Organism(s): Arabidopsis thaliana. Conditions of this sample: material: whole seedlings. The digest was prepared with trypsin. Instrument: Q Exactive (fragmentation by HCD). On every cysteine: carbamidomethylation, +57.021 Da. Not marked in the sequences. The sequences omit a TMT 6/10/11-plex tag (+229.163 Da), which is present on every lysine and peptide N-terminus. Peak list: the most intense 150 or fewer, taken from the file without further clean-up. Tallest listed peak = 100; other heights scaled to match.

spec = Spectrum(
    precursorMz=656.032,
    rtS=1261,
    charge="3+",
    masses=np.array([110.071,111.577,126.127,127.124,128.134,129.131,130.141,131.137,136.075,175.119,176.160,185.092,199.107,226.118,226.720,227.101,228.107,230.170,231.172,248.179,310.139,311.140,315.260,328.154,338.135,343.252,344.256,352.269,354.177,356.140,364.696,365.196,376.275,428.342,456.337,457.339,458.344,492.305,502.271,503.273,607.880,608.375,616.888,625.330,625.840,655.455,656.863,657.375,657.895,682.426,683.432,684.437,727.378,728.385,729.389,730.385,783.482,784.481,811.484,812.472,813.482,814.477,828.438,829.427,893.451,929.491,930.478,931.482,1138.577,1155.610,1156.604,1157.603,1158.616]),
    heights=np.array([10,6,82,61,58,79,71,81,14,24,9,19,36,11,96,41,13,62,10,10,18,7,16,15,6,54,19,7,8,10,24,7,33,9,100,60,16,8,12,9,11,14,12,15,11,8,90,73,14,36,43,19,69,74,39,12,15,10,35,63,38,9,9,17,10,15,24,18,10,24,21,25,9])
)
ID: LLPEEPETTPQQQAR
Estimated probability: 99%
Other candidates: -
Chemical formula: C82[13C]4H141N22[15N]O29; Explained intensity: 54%; Backbone bonds with an ion: 9 of 14; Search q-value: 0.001; Neutral mass: 1965.074 Da
Ions assigned:
tag reporter: 126.127
tag reporter: 127.124
tag reporter: 128.134
tag reporter: 129.131
tag reporter: 130.141
tag reporter: 131.137
y1: 175.119
tag ion: 230.170
tag ion 13C: 231.172
int. PET-H2O: 310.139
int. PET-H2O 13C: 311.140
a1: 315.260
int. PET: 328.154
int. PEE-H2O: 338.135
b1: 343.252
b1 13C: 344.256
int. PQQ: 354.177
int. PEE: 356.140
a2: 428.342
b2: 456.337
b2 13C: 457.339
b2 13C2: 458.344
y4: 502.271
b4: 682.426
y6: 727.378
a5: 783.482
a5 13C: 784.481
b5: 811.484
y7: 828.438
y8: 929.491
b8: 1138.577
y10: 1155.610
y10 13C: 1156.604
y10 13C2: 1157.603
y10 13C3: 1158.616